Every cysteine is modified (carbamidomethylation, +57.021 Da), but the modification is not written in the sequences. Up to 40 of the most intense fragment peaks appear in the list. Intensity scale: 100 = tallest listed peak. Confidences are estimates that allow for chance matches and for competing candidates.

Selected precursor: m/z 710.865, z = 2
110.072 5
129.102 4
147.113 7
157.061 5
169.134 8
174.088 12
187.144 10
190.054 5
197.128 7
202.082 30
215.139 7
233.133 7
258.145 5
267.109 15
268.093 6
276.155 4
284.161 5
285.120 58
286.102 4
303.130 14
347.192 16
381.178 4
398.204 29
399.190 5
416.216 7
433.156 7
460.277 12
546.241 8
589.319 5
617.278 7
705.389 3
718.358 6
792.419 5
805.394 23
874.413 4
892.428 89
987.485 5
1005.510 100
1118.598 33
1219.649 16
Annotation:
mz,ion
129.102,y1-H2O
147.113,y1
174.088,a2
187.144,TI-CO internal
197.128,TI-H2O internal
202.082,b2
215.139,TI internal
258.145,y2-H2O
276.155,y2
285.120,b3-H2O
286.102,b3-NH3
303.130,b3
347.192,y3
398.204,b4-H2O
399.190,b4-NH3
416.216,b4
433.156,SSEE internal
460.277,y4
589.319,y5
718.358,y6
805.394,y7
874.413,y8-H2O
892.428,y8
1005.510,y9
1118.598,y10
1219.649,y11
Candidates:
1) NSTILSSEEIAEK - confident
Mods: none | Chemical formula: C59H101N15O25 | Calculated monoisotopic mass: 1419.7093 Da | Backbone bonds with an ion: 11 of 12 | From protein: Serine/threonine-protein phosphatase (SMACR_08068, A0A8S8ZSM0) | Protein's organism: Sordaria macrospora | Residues the ladder does not order: N1-S2

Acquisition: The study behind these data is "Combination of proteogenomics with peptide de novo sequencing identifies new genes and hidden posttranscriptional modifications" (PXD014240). Species sampled: Sordaria macrospora. Digest: trypsin.